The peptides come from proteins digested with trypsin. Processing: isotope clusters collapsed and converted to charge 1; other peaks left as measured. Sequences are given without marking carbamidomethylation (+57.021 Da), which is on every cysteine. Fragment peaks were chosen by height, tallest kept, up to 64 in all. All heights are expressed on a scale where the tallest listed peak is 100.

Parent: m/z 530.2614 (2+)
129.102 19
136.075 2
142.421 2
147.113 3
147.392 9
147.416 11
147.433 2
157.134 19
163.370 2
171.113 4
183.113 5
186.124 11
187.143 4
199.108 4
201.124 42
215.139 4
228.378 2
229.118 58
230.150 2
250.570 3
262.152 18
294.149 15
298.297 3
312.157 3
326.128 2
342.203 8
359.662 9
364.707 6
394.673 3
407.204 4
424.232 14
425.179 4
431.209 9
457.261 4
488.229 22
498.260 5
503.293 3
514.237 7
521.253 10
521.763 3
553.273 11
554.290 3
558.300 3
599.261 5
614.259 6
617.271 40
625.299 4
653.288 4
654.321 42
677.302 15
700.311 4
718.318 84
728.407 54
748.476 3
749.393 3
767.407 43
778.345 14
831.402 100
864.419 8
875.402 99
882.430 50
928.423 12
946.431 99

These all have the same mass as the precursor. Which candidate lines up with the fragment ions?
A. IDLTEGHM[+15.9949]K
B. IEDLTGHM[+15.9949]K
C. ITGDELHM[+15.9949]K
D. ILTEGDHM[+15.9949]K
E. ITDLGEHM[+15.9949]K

IDLTEGHM[+15.9949]K, choice A. Tally of matched b and y ions: 11 for A, 5 for B, 5 for C, 5 for D and 6 for E.

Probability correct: 0.99
Interpreted peaks: y7 at 831.402 | y8 at 946.431 | y6 at 718.318 | b2 at 229.118 | y8-CH4SO at 882.430 | y7-CH4SO at 767.407 | y6-CH4SO at 654.321 | a2 at 201.124 | y5 at 617.271 | y4 at 488.229 | y1-H2O at 129.102 | y2 at 294.149 | y4-CH4SO at 424.232 | y8-H2O at 928.423 | y5-CH4SO at 553.273 | parent-H2O^2+ at 521.253 | y6^2+ at 359.662 | y3 at 431.209 | b3 at 342.203 | y5-H2O at 599.261 | parent-CH4SO^2+ at 498.260 | y7-H2O^2+ at 407.204 | internal-LT-CO at 187.143 | internal-LT at 215.139 | internal-TEGH at 425.179 | y6-H2O at 700.311 | y1 at 147.113 | y2-CH4SO at 230.150